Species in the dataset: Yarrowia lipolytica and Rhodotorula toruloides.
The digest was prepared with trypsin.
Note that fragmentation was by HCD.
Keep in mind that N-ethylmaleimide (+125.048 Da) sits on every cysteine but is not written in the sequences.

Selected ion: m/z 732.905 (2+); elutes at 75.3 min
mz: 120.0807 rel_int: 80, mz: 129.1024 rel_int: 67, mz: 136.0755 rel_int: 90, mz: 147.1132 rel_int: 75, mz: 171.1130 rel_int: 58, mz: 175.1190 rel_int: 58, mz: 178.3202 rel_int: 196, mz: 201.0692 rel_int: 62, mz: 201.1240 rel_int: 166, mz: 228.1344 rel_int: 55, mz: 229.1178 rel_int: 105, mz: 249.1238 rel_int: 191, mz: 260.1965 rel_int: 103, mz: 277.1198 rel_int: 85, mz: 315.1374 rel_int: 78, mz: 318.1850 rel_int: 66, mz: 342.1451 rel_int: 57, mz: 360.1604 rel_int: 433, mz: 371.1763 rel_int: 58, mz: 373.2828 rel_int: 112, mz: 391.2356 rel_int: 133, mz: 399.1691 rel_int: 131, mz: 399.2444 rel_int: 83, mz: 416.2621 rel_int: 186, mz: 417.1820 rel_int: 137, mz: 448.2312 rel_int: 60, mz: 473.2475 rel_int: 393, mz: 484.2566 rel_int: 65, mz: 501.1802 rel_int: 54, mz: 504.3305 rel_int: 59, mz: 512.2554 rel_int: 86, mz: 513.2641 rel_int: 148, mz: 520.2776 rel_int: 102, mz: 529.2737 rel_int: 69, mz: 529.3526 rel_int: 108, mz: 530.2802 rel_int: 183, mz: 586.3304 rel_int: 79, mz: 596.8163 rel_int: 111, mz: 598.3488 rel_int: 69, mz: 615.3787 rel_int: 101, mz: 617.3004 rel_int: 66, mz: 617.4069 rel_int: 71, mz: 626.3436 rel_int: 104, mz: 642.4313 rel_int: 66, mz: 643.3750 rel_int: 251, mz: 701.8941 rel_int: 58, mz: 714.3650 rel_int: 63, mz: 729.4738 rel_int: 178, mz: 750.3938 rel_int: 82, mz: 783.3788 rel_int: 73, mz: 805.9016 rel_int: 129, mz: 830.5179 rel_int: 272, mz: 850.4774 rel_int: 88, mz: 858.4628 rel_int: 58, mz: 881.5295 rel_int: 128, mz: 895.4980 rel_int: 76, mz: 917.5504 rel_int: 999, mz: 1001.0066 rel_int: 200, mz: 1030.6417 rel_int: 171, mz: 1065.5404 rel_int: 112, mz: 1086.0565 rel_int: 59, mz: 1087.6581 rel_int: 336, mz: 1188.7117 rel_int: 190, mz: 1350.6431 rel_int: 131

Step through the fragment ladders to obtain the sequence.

The precursor appears at m/z 732.905 with charge 2+; its neutral mass is 1463.795 Da.

Starting from water plus a proton (19.018), the y series reads from the C-terminus:
y1 175.1190: +156.1012 = R
y3 416.2621: +241.1431 = perhaps L/I + Q (order unknown)
y4 529.3526: +113.0905 = L/I
y5 642.4313: +113.0787 = L/I
y6 729.4738: +87.0425 = S
y7 830.5179: +101.0441 = T
y8 917.5504: +87.0325 = S
y9 1030.6417: +113.0913 = L/I
y10 1087.6581: +57.0164 = G
y11 1188.7117: +101.0536 = T
Beyond the last y ion, up to the whole peptide (MH+): 276.09 = perhaps E + F, or E + M(+15.99) (order unknown)

The steps fix (276.09 Da)TGLSTSLL(241.1431 Da)R, where a mass stands for residues that they leave open. L is written for L/I.

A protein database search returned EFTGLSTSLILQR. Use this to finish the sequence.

EF accounts for the 276.09 gap (calc. 276.111).
LQ accounts for the 241.1431 gap (calc. 241.143).
Its calculated mass is 1463.798 Da, and the precursor gives 1463.795.

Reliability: confident, 99%
Explained peaks:
917.5504: y8
360.1604: b3-H2O
1087.6581: y10
830.5179: y7
249.1238: a2
1188.7117: y11
416.2621: y3
729.4738: y6
1030.6417: y9
201.1240: int. LS
417.1820: b4-H2O
529.3526: y4
277.1198: b2
399.2444: y3-NH3
120.0807: F immonium
586.3304: y11-NH3²⁺
617.3004: b6-H2O
642.4313: y5
171.1130: int. GL
175.1190: y1